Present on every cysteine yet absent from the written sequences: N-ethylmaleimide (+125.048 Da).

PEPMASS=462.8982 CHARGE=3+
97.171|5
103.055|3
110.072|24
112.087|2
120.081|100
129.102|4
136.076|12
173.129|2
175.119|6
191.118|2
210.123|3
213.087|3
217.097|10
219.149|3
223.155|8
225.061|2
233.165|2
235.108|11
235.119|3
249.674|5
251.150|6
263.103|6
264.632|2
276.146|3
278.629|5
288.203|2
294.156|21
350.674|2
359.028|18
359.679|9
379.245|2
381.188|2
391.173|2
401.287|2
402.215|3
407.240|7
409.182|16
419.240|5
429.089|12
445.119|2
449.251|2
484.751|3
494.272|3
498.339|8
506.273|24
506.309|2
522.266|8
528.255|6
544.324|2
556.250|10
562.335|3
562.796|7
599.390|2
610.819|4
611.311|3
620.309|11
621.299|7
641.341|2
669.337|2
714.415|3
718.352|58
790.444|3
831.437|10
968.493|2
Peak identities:
- 110.072: immonium H
- 112.087: immonium R-NH3
- 120.081: immonium F
- 175.119: y1
- 210.123: y3++
- 213.087: internal PD
- 223.155: internal HI-CO
- 235.108: a2
- 251.150: internal HI
- 263.103: b2
- 278.629: b5++
- 294.156: internal GVH
- 350.674: y6-H2O++
- 359.679: y6++
- 402.215: y3-NH3
- 407.240: internal GVHI
- 409.182: internal N[Deamidated]GVH
- 419.240: y3
- 484.751: y8++
- 506.273: y4
- 528.255: a5
- 556.250: b5
- 562.796: y10++
- 620.309: y11++
- 621.299: y5
- 641.341: a6
- 669.337: b6
- 718.352: y6
- 831.437: y7
- 968.493: y8
Sequences that fit:
1. FN[Deamidated]GVHIPDSPFR - firm, 99%
Elemental formula: C64H91N17O18
Calculated monoisotopic mass: 1385.6728 Da
Precursor mass error: -0.0 ppm
Share of listed intensity explained: 73%
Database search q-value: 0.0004
Neutral mass: 1385.673 Da

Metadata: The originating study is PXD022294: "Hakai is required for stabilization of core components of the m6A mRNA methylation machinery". The biological material was derived from Drosophila melanogaster. Digestion of the proteins employed trypsin. Recorded with HCD fragmentation (instrument: Q Exactive Plus).